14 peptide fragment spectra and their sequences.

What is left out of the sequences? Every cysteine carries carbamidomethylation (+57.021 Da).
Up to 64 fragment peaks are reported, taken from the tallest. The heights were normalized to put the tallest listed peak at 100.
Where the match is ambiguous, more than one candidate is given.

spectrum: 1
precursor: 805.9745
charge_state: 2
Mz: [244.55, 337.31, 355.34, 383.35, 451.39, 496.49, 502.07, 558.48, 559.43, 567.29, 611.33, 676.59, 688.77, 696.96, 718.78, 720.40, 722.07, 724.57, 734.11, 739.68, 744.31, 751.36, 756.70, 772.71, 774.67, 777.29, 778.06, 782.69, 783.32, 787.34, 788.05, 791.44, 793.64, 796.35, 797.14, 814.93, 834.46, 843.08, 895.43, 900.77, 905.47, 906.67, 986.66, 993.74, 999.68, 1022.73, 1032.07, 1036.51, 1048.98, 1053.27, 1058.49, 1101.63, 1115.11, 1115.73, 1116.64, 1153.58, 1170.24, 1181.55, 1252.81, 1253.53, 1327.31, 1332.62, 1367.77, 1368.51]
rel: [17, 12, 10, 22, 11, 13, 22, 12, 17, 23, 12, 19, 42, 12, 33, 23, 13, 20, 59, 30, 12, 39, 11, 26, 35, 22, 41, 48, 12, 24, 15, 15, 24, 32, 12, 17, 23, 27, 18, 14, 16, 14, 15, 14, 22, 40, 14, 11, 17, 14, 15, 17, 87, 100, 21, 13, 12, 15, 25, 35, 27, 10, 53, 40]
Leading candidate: IVAVIPLATSSSLDPK, 99%
Precursor error: +3.3 ppm
Explained intensity: 20%
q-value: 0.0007
From protein: Autophagy-related protein 27 (M408DRAFT_327659, A0A0C3B3P5)
Species: Serendipita vermifera
Labelled peaks: 355.34 -> a4 | 383.35 -> b4 | 496.49 -> b5 | 558.48 -> y11++ | 559.43 -> y5 | 834.46 -> y8 | 905.47 -> y9 | 1115.73 -> y11 | 1116.64 -> y11 13C | 1252.81 -> b13 | 1367.77 -> b14

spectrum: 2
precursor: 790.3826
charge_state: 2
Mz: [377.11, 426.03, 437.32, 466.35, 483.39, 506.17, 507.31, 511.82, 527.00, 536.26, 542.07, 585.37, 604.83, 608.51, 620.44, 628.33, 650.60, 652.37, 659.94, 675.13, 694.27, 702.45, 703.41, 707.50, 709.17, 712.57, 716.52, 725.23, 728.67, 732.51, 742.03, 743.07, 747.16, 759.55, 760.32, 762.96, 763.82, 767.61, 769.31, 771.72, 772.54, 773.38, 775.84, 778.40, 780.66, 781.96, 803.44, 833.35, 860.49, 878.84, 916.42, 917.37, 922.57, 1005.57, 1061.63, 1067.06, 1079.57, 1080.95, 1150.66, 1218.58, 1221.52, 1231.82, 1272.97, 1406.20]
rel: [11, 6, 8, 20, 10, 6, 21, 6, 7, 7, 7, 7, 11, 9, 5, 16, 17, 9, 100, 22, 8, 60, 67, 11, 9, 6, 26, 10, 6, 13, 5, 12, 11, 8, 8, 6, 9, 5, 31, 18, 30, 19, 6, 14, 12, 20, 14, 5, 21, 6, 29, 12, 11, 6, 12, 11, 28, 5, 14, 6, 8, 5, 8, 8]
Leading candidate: SSSPAAYLTPVESDR, 99%
Precursor error: -1.2 ppm
Explained intensity: 44%
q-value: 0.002
From protein: GMC oxidoreductase (M408DRAFT_332362, A0A0C3AFL8)
Species: Serendipita vermifera
Labelled peaks: 377.11 -> y3 | 483.39 -> b6-H2O | 506.17 -> y4 | 659.94 -> y12++ | 702.45 -> y6 | 703.41 -> y13++ | 747.16 -> y14++ | 759.55 -> b8-H2O | 803.44 -> y7 | 860.49 -> b9-H2O | 916.42 -> y8 | 917.37 -> y8 13C | 1061.63 -> y9-H2O | 1079.57 -> y9 | 1150.66 -> y10 | 1221.52 -> y11

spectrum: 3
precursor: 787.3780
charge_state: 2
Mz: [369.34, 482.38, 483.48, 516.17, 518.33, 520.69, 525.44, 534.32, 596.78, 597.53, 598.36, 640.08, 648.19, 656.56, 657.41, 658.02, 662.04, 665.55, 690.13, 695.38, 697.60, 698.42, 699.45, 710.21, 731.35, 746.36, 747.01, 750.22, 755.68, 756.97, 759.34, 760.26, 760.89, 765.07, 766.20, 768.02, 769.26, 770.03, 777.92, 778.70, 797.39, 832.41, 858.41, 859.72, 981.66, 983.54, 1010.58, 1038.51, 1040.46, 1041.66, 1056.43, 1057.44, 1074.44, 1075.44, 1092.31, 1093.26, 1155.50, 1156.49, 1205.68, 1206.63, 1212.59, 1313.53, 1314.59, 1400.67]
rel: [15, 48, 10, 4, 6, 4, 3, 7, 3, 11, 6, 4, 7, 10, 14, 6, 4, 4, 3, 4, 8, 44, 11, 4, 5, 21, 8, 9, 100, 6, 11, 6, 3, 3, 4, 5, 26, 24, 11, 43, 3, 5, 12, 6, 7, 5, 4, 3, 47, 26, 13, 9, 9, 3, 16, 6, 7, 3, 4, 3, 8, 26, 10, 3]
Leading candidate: LM(+15.99)TGDGWVTDLGHR, 99%
Precursor error: +3.8 ppm
Explained intensity: 51%
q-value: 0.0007
From protein: Glycoside hydrolase family 128 protein (M408DRAFT_326147, A0A0C3BPP9)
Species: Serendipita vermifera
Labelled peaks: 369.34 -> y3 | 482.38 -> y4 | 483.48 -> y4 13C | 516.17 -> b5-H2O | 534.32 -> b5 | 597.53 -> y5 | 657.41 -> y12++ | 698.42 -> y6 | 699.45 -> y6 13C | 759.34 -> b7-H2O | 760.26 -> b7-H2O 13C | 778.70 -> parent-H2O++ | 797.39 -> y7 | 858.41 -> b8-H2O | 983.54 -> y8 | 1040.46 -> y9 | 1074.44 -> b10-H2O | 1075.44 -> b10-H2O 13C | 1092.31 -> b10 | 1093.26 -> b10 13C | 1155.50 -> y10 | 1156.49 -> y10 13C | 1205.68 -> b11 | 1206.63 -> b11 13C | 1212.59 -> y11 | 1313.53 -> y12 | 1314.59 -> y12 13C

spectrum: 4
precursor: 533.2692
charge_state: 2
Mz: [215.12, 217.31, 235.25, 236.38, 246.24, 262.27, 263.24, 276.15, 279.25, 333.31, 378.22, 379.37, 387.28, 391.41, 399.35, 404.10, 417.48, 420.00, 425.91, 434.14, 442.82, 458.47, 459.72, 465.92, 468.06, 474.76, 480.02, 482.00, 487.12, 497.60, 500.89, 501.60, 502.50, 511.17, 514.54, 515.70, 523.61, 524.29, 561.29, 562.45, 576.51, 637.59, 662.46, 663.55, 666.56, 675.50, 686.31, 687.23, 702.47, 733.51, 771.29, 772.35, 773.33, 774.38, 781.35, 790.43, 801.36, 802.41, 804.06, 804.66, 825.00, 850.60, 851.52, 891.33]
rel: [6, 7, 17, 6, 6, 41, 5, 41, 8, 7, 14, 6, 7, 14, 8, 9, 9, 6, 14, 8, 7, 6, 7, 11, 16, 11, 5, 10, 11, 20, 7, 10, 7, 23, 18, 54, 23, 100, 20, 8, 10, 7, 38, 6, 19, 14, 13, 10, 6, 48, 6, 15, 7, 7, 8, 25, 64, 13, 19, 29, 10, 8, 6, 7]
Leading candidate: FNAATAVDTR, 99%
Precursor error: -1.1 ppm
Explained intensity: 44%
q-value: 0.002
From protein: Cytochrome b-c1 complex subunit 2, mitochondrial (M408DRAFT_331725, A0A0C2WDA5)
Species: Serendipita vermifera
Labelled peaks: 262.27 -> b2 | 276.15 -> y2 | 333.31 -> b3 | 387.28 -> b4-NH3 | 391.41 -> y3 | 404.10 -> b4 | 524.29 -> parent-H2O++ | 561.29 -> y5 | 562.45 -> y5 13C | 576.51 -> b6 | 662.46 -> y6 | 663.55 -> y6 13C | 675.50 -> b7 | 733.51 -> y7 | 772.35 -> b8-H2O | 790.43 -> b8 | 804.66 -> y8 | 891.33 -> b9

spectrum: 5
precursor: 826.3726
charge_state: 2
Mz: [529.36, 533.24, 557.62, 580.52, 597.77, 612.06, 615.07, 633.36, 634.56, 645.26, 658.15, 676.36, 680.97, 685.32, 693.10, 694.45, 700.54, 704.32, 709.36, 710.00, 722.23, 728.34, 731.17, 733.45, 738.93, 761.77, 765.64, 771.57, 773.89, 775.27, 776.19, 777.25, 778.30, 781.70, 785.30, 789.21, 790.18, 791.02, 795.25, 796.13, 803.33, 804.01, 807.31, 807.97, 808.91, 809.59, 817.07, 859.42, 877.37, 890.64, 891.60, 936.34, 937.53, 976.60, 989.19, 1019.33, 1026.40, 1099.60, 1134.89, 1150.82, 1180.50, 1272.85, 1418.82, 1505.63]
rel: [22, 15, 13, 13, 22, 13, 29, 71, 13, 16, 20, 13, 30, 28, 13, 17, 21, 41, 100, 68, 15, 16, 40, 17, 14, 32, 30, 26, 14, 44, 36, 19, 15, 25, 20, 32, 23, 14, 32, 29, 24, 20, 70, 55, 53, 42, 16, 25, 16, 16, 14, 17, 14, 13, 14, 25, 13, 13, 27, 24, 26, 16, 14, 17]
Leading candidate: AYGPEDEDAACVNLK, 99%
Precursor error: +6.7 ppm
Explained intensity: 24%
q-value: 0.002
From protein: Phosphatidylglycerol/phosphatidylinositol transfer protein (M408DRAFT_244127, A0A0C3AVZ0)
Species: Serendipita vermifera
Labelled peaks: 615.07 -> b6-H2O | 633.36 -> y5 | 634.56 -> y5 13C | 680.97 -> y12++ | 704.32 -> y6 | 709.36 -> y13++ | 775.27 -> y7 | 877.37 -> b8 | 890.64 -> y8 | 1019.33 -> b10 or y9 | 1505.63 -> b14

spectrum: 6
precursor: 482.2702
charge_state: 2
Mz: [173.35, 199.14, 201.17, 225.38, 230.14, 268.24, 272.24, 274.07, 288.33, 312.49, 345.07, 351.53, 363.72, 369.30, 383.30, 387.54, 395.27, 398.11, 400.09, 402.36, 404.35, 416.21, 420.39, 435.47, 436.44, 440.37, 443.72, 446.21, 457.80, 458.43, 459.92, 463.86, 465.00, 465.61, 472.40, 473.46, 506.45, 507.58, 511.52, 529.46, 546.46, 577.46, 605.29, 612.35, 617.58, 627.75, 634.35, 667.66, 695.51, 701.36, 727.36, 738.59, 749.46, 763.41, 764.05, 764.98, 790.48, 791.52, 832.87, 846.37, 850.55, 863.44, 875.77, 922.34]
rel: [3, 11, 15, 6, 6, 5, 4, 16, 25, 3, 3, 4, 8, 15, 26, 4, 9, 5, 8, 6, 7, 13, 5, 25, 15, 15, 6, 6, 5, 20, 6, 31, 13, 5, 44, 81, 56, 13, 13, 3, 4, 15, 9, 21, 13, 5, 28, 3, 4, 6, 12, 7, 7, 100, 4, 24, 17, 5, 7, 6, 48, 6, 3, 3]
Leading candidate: ISEGAAFIR, 99%
Precursor error: +7.6 ppm
Explained intensity: 50%
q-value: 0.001
From protein: pyridoxal 5'-phosphate synthase (glutamine hydrolyzing) (M408DRAFT_327038, A0A0C2XUD5)
Species: Serendipita vermifera
Labelled peaks: 173.35 -> a2 | 201.17 -> b2 | 288.33 -> y2 | 369.30 -> b4-H2O | 435.47 -> y3 | 440.37 -> b5-H2O | 458.43 -> b5 | 473.46 -> parent-H2O++ | 506.45 -> y4 | 507.58 -> y4 13C | 529.46 -> b6 | 577.46 -> y5 | 634.35 -> y6 | 763.41 -> y7 | 850.55 -> y8

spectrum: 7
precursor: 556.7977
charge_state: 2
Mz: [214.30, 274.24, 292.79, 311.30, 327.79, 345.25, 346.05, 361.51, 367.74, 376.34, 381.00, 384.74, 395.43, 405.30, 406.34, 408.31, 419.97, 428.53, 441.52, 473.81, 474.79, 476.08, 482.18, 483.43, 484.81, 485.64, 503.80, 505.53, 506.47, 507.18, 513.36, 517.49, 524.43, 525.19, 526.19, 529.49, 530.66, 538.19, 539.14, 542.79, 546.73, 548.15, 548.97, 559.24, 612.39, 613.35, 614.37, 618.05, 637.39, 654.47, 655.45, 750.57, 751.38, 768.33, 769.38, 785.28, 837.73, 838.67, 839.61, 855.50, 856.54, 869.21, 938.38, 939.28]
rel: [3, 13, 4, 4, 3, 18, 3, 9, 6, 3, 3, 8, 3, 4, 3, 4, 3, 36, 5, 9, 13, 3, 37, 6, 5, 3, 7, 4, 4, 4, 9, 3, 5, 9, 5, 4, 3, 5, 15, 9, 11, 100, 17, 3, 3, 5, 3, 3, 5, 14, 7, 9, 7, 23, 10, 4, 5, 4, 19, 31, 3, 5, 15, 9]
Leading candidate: SGLSNTAHAVR, 99%
Precursor error: +6.7 ppm
Explained intensity: 58%
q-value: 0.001
From protein: Uncharacterized protein (M408DRAFT_68848, A0A0C3AWH6)
Species: Serendipita vermifera
Labelled peaks: 274.24 -> y2 | 345.25 -> b4 or y3 | 428.53 -> y8++ | 482.18 -> y4 | 513.36 -> y10++ | 548.15 -> parent-H2O++ | 613.35 -> b7-H2O | 637.39 -> y6-NH3 | 654.47 -> y6 | 655.45 -> y6 13C | 750.57 -> b8-H2O or y7-H2O | 768.33 -> b8 or y7 | 839.61 -> b9 | 855.50 -> y8 | 856.54 -> y8 13C | 938.38 -> b10 | 939.28 -> b10 13C

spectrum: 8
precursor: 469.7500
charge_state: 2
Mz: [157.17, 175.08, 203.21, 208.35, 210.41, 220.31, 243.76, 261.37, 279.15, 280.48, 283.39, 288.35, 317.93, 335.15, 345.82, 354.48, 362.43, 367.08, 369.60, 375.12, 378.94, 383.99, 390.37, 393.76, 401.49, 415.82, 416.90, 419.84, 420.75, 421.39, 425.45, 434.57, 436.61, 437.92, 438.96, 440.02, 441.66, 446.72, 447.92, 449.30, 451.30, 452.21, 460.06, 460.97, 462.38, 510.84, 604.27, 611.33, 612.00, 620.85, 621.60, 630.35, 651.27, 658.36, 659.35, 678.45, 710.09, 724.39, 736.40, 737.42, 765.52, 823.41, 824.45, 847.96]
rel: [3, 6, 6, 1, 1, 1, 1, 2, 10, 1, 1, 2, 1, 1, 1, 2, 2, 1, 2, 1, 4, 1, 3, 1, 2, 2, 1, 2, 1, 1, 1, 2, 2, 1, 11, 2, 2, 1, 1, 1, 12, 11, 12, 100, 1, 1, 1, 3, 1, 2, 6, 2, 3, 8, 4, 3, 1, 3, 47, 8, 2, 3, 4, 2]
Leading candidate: TTDGYIIR, 98%
Precursor error: -1.5 ppm
Explained intensity: 53%
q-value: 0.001
From protein: Small ribosomal subunit protein eS1 (RPS1, A0A0C3BPM9)
Species: Serendipita vermifera
Labelled peaks: 157.17 -> y1-H2O | 203.21 -> b2 | 401.49 -> y3 | 460.97 -> parent-H2O++ | 621.60 -> y5 | 651.27 -> b6 | 736.40 -> y6 | 737.42 -> y6 13C

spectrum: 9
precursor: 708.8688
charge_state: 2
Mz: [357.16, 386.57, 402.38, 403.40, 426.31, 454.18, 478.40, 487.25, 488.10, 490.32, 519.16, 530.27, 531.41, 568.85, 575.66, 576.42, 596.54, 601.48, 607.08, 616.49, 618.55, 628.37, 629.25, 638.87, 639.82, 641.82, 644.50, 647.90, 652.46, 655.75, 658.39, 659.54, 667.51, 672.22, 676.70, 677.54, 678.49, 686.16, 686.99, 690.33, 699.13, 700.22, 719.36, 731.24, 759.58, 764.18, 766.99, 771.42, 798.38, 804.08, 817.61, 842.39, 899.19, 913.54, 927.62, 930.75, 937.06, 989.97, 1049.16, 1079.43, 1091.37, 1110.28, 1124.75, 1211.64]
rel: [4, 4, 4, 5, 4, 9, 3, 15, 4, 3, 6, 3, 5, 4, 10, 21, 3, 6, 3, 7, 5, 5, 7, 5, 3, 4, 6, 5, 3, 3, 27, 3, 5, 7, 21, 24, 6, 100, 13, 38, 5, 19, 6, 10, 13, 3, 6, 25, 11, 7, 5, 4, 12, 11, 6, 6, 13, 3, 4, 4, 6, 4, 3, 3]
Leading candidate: GFVGEGVLGNPNTR, 90%
Precursor error: +5.2 ppm
Explained intensity: 26%
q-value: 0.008
From protein: PUM-HD domain-containing protein (M408DRAFT_13824, A0A0C2X869)
Species: Serendipita vermifera
Labelled peaks: 487.25 -> y4 | 488.10 -> y4 13C | 490.32 -> b5 | 601.48 -> y5 | 628.37 -> b7-H2O | 658.39 -> y6 | 659.54 -> y6 13C | 700.22 -> parent-H2O++ | 759.58 -> b8 | 771.42 -> y7 | 798.38 -> b9-H2O | 913.54 -> b10-NH3 | 927.62 -> y9 | 930.75 -> b10 | 1124.75 -> b12-NH3

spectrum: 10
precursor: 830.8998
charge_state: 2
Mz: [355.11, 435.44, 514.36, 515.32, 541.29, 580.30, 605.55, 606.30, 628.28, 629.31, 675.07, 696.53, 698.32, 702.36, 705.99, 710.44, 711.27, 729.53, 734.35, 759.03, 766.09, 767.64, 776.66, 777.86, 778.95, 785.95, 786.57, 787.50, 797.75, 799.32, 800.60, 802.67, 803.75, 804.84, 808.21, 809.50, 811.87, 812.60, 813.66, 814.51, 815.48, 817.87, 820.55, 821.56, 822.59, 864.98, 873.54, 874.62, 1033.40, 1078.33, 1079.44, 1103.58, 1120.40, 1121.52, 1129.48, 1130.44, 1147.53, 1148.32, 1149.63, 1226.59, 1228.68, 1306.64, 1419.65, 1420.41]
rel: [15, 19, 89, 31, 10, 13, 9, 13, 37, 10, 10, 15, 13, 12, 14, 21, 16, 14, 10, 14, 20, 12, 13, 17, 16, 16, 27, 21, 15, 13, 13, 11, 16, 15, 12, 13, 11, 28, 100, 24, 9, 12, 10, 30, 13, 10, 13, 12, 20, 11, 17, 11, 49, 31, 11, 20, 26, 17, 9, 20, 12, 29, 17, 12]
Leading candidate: IQLWSCSGTNPNQR, 99%
Precursor error: +3.8 ppm
Explained intensity: 37%
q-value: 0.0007
From protein: Carbohydrate-binding module family 13 protein (M408DRAFT_329827, A0A0C3ATL2)
Species: Serendipita vermifera
Labelled peaks: 355.11 -> b3 | 514.36 -> y4 | 515.32 -> y4 13C | 541.29 -> b4 | 628.28 -> y5 or b5 | 710.44 -> y12++ | 821.56 -> parent-H2O++ | 1033.40 -> y9 or b9 | 1120.40 -> y10 | 1121.52 -> y10 13C | 1129.48 -> b10-H2O | 1130.44 -> b10-NH3 | 1147.53 -> b10 | 1226.59 -> b11-H2O | 1306.64 -> y11 | 1419.65 -> y12

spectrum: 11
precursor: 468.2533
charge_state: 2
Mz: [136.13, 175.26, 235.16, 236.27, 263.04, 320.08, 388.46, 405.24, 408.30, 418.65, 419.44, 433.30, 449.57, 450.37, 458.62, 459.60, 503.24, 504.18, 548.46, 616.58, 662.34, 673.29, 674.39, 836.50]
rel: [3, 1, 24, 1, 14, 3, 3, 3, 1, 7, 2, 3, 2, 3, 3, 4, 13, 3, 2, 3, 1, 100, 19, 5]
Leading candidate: VYGLDNVR, 99%
Precursor error: +5.1 ppm
Explained intensity: 93%
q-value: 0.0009
From protein: GMC oxidoreductase (M408DRAFT_23834, A0A0C3B8J7)
Species: Serendipita vermifera
Labelled peaks: 136.13 -> Y immonium | 175.26 -> y1 | 235.16 -> a2 | 263.04 -> b2 | 320.08 -> b3 | 388.46 -> y3 | 405.24 -> a4 | 418.65 -> y7++ | 433.30 -> b4 | 503.24 -> y4 | 504.18 -> y4 13C | 548.46 -> b5 | 616.58 -> y5 | 662.34 -> b6 | 673.29 -> y6 | 674.39 -> y6 13C | 836.50 -> y7

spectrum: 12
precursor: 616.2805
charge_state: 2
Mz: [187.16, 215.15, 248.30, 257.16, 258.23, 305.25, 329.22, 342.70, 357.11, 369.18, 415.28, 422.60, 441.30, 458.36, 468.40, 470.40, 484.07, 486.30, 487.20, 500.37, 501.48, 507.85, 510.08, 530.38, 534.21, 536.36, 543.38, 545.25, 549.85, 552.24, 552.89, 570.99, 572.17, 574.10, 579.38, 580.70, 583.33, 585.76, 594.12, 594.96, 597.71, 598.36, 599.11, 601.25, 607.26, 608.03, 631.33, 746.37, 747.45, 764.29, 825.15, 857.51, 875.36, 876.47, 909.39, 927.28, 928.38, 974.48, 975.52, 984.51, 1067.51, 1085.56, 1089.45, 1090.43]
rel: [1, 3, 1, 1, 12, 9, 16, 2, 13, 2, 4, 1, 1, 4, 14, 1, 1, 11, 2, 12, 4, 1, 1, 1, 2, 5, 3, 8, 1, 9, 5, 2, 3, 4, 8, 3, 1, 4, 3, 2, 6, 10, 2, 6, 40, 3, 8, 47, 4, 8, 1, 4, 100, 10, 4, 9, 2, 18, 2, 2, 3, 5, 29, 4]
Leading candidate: AADVEDYYGTK, 99%
Precursor error: +4.9 ppm
Explained intensity: 78%
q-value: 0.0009
From protein: Carboxylesterase type B domain-containing protein (M408DRAFT_14228, A0A0C3BPZ3)
Species: Serendipita vermifera
Labelled peaks: 258.23 -> b3 | 305.25 -> y3 | 329.22 -> a4 | 357.11 -> b4 | 468.40 -> y4 | 486.30 -> b5 | 487.20 -> b5 13C | 536.36 -> y9-H2O++ | 545.25 -> y9++ | 580.70 -> y10++ | 601.25 -> b6 | 607.26 -> parent-H2O++ | 631.33 -> y5 | 746.37 -> y6 | 747.45 -> y6 13C | 764.29 -> b7 | 857.51 -> y7-H2O | 875.36 -> y7 | 876.47 -> y7 13C | 909.39 -> b8-H2O | 927.28 -> b8 | 928.38 -> b8 13C | 974.48 -> y8 | 975.52 -> y8 13C | 1067.51 -> b10-H2O | 1085.56 -> b10 | 1089.45 -> y9 | 1090.43 -> y9 13C

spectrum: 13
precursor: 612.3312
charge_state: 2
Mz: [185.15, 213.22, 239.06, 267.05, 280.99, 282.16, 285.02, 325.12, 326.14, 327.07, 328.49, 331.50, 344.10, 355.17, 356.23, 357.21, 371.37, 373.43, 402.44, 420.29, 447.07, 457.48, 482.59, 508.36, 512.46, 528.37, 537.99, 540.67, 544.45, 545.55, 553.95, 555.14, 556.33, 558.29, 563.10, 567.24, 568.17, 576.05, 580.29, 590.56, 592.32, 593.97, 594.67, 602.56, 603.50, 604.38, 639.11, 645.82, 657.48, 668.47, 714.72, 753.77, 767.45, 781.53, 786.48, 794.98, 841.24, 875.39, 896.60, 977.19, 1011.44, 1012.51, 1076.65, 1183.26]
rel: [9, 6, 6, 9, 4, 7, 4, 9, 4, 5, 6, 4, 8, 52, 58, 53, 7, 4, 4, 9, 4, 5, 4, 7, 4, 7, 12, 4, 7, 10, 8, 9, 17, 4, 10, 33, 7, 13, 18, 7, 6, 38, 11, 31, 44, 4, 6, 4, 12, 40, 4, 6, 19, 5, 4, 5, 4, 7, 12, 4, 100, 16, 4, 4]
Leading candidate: VLDEVTFATTK, 99%
Precursor error: +2.7 ppm
Explained intensity: 42%
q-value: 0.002
From protein: Glyoxal oxidase (M408DRAFT_28617, A0A0C3ATH2)
Species: Serendipita vermifera
Labelled peaks: 185.15 -> a2 | 213.22 -> b2 | 420.29 -> y4 | 528.37 -> a5 | 556.33 -> b5 | 563.10 -> y10++ | 567.24 -> y5 | 568.17 -> y5 13C | 603.50 -> parent-H2O++ | 657.48 -> b6 | 668.47 -> y6 | 767.45 -> y7 | 786.48 -> b7-H2O | 875.39 -> b8 | 896.60 -> y8 | 1011.44 -> y9 | 1012.51 -> y9 13C

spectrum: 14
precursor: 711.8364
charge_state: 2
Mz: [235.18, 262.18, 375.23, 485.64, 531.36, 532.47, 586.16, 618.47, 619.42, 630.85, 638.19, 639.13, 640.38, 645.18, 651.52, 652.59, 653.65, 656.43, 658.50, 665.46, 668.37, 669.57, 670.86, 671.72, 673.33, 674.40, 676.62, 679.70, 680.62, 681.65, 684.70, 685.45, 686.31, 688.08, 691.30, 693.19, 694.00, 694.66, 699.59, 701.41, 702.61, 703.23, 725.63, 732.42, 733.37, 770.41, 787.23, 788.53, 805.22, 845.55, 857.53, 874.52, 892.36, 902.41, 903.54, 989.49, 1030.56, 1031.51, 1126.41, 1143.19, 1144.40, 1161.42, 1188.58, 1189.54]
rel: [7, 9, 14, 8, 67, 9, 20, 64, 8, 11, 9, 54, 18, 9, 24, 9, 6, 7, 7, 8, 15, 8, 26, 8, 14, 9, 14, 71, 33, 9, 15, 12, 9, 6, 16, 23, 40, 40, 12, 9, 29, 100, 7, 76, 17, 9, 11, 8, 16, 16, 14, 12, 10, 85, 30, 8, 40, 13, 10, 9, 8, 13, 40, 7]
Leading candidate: SM(+15.99)GTQGLNSPTASR, 99%
Precursor error: +1.0 ppm
Explained intensity: 50%
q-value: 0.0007
Labelled peaks: 235.18 -> b2 | 262.18 -> y2 | 375.23 -> b4-H2O | 531.36 -> y5 | 532.47 -> y5 13C | 618.47 -> y6 | 619.42 -> y6 13C | 668.37 -> y13++ | 673.33 -> b7-H2O | 691.30 -> b7 | 703.23 -> parent-H2O++ | 732.42 -> y7 | 733.37 -> y7 13C | 845.55 -> y8 | 892.36 -> b9 | 902.41 -> y9 | 903.54 -> y9 13C | 989.49 -> b10 | 1030.56 -> y10 | 1031.51 -> y10 13C | 1161.42 -> b12 | 1188.58 -> y12 | 1189.54 -> y12 13C

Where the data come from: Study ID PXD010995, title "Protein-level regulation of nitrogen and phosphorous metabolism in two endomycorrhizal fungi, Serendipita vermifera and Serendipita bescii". Sample organism: Serendipita vermifera MAFF 305830. Digestion enzyme: trypsin. MS2 resolution: low (0.5 m/z tolerance).